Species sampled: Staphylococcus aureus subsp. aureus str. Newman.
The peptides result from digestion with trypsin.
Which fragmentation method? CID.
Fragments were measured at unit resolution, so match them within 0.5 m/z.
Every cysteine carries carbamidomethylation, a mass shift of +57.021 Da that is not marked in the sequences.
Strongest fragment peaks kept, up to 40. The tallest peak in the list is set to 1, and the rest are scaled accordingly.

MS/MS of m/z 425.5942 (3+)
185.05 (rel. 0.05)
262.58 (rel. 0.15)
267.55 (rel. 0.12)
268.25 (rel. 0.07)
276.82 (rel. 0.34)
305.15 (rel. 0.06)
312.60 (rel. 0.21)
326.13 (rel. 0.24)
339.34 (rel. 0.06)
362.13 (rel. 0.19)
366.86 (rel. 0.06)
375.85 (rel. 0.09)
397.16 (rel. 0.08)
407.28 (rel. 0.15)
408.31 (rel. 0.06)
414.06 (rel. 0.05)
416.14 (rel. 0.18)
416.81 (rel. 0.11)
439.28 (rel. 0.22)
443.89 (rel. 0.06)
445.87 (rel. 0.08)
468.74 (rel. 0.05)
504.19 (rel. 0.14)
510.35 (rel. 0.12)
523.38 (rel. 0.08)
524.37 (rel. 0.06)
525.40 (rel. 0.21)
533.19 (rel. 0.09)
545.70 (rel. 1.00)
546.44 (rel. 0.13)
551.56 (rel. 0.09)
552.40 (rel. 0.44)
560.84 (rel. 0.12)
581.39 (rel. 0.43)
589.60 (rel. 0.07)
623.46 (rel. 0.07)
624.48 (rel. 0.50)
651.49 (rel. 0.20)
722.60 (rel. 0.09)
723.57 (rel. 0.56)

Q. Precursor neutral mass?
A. 1273.761 Da, the result of (m/z minus 1.00728) times 3.

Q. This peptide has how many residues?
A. It contains 11 residues.

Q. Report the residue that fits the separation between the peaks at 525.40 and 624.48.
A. The residue mass of valine (V) is 99.07, which matches the gap of 99.08.

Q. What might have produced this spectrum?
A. R(+10)GQSLVVWAIK(+8) (very high, 99%)

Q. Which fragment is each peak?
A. y6 723.57, y5 624.48, b5 552.40, b5++ 276.82, b6++ 326.13, b4 439.28, y4 525.40, b6 651.49, y6++ 362.13, b10++ 560.84, b7++ 375.85, y2 268.25, y3 339.34, b7-H2O++ 366.86